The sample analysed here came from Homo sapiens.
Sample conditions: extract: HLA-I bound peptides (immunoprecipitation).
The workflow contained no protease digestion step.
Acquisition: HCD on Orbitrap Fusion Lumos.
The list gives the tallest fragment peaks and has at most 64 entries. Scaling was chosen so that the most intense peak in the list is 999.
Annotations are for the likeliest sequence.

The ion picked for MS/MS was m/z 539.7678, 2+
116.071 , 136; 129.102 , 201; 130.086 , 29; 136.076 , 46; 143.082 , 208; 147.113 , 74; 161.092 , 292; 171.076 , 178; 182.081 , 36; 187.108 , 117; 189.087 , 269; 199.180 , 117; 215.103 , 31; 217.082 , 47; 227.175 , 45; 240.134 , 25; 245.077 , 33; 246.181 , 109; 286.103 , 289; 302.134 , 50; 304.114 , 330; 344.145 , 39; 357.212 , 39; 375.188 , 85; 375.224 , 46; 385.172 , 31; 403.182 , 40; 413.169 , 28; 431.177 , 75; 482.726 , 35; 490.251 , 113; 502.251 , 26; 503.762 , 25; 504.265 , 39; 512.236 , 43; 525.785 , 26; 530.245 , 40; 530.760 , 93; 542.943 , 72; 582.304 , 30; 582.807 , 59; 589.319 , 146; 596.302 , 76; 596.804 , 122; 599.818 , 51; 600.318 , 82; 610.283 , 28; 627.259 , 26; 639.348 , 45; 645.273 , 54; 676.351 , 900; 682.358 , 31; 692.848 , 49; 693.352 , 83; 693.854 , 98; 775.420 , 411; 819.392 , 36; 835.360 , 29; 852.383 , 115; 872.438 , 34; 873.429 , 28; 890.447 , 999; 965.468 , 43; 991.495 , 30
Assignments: {"147.113": "y1 +K", "246.181": "y2 +V", "375.224": "y3 +E", "490.251": "y4 +D", "589.319": "y5 +V", "676.351": "y6 +S", "775.420": "y7 +V", "890.447": "y8 +D", "991.495": "y9 +T", "189.087": "b2 +ST", "304.114": "b3 +D", "403.182": "b4 +V", "129.102": "y1-H2O", "130.086": "y1-NH3", "357.212": "y3-H2O", "872.438": "y8-H2O", "171.076": "b2-H2O", "286.103": "b3-H2O", "385.172": "b4-H2O", "161.092": "a2", "375.188": "a4", "530.760": "p-H2O++", "187.108": "VS internal", "215.103": "DV internal", "217.082": "TD internal", "245.077": "DE internal", "302.134": "DVS internal", "344.145": "VDE internal", "431.177": "SVDE internal"}
Possible identities:
* STDVSVDEVK (prob. 99%)
Modifications: none | Calculated mass: 1077.5190 Da | Precursor mass error: +1.9 ppm | Matched intensity: 72% | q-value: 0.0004 | Residues whose order the peaks leave open: none